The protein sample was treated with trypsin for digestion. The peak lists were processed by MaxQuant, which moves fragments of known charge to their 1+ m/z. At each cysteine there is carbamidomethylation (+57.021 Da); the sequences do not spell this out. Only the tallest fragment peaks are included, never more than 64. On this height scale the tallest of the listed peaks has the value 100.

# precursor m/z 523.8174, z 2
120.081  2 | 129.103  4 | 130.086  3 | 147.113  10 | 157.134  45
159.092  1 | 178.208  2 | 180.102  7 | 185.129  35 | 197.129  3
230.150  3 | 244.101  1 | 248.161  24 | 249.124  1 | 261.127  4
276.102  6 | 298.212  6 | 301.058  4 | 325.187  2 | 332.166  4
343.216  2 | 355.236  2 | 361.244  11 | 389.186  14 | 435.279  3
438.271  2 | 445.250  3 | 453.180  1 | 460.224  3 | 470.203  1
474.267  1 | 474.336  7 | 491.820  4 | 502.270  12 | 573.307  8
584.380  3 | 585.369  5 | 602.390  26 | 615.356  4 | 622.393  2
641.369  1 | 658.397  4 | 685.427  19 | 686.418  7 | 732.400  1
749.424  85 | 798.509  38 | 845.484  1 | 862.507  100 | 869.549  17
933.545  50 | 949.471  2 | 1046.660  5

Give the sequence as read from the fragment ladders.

Precursor at m/z 523.8174 and 2+, hence neutral mass 1045.620 Da.

y series, read from the C-terminus, beginning at water plus a proton (19.018):
y1 147.113: +128.095 = K
y2 248.161: +101.048 = T
y3 361.244: +113.083 = L/I
y5 602.390: +241.146 = a mass that would fit L/I + Q
y6 749.424: +147.034 = M(+15.99)
y7 862.507: +113.083 = L/I
y8 933.545: +71.038 = A
End of the y ladder to MH+: 113.08 = L/I

b series from the N-terminal end, starting value H+ (1.007):
b2 185.129: +184.122 = a mass that would fit A + L/I
b3 298.212: +113.083 = L/I
b4 445.250: +147.038 = M(+15.99)
b5 573.307: +128.057 = Q

Between the cleavages of b 573.307 and y 361.244, by the precursor mass: 113.08 = L/I

The spectrum is assigned to LAIM(+15.99)QLITK, calculated mass 1045.621 Da. The masses do not tell L from I, so that choice is not read from the ladders.

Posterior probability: 99%
Annotated peaks: 147.113 y(1) +K, 248.161 y(2) +T, 361.244 y(3) +I, 602.390 y(5) +QL, 749.424 y(6) +M(+15.99), 862.507 y(7) +I, 933.545 y(8) +A, 185.129 b(2) +LA, 298.212 b(3) +I, 445.250 b(4) +M(+15.99), 573.307 b(5) +Q, 129.103 y(1)-18, 130.086 y(1)-17, 230.150 y(2)-18, 584.380 y(5)-18, 685.427 y(6)-64, 732.400 y(6)-17, 798.509 y(7)-64, 845.484 y(7)-17, 869.549 y(8)-64, 622.393 b(6)-64, 157.134 a(2), 491.820 prec-64^2, 261.127 IM(+15.99) internal, 276.102 M(+15.99)Q internal, 332.166 AIM(+15.99) internal, 355.236 QLI internal, 389.186 IM(+15.99)Q internal, 460.224 AIM(+15.99)Q internal, 502.270 IM(+15.99)QL internal